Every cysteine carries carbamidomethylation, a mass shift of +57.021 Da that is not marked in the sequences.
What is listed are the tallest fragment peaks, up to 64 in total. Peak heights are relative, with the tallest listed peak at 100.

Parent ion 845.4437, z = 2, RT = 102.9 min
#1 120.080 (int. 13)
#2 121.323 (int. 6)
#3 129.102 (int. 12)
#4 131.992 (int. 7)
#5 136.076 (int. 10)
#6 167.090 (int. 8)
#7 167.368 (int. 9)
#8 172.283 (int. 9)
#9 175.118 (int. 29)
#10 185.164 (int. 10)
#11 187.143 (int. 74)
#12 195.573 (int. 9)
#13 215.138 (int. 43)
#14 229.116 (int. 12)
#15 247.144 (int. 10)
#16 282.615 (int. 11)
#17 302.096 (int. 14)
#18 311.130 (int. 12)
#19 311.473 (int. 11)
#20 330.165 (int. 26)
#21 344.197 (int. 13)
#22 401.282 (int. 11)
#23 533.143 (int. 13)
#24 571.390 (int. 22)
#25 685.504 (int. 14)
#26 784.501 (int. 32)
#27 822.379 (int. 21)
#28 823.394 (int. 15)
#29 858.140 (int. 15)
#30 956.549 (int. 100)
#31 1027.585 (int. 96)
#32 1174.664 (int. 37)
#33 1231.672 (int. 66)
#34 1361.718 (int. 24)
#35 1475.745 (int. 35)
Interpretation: TLDEGFAGDNVGILLR
Probability: 99%
Other contenders: -
Molecular formula: C74H120N20O25; Precursor error: -0.3 ppm; Intensity explained: 72%; Bonds covered: 10 of 15
What each peak is:
m/z 120.080: Imm-F
m/z 175.118: y_1+
m/z 187.143: a_2+
m/z 215.138: b_2+
m/z 229.116: LD internal
m/z 302.096: DEG internal
m/z 330.165: b_3+
m/z 401.282: y_3+
m/z 571.390: y_5+
m/z 784.501: y_7+
m/z 956.549: y_9+
m/z 1027.585: y_10+
m/z 1174.664: y_11+
m/z 1231.672: y_12+
m/z 1475.745: y_14+

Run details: Metaproteomics of free-living bacterioplankton (0.2–3 µm) during a North Sea spring phytoplankton bloom, sampled at 7 am and 9 pm on three consecutive days to resolve semi-diurnal changes, plus single morning samples six days before and four days after to capture longer-term changes. Each filter was analysed in replicate by gel fractionation LC-MS/MS. Sample conditions: organism: bacterioplankton community (unclassified bacteria); material: seawater, 0.2-3 µm filter fraction (free-living bacteria); setting: coastal North Sea, 1 m depth, spring phytoplankton bloom; time: sampling day 7; time of day: 9 pm (late); fraction: gel slice 19. enzyme=trypsin. Spectra were recorded on Q Exactive using HCD fragmentation.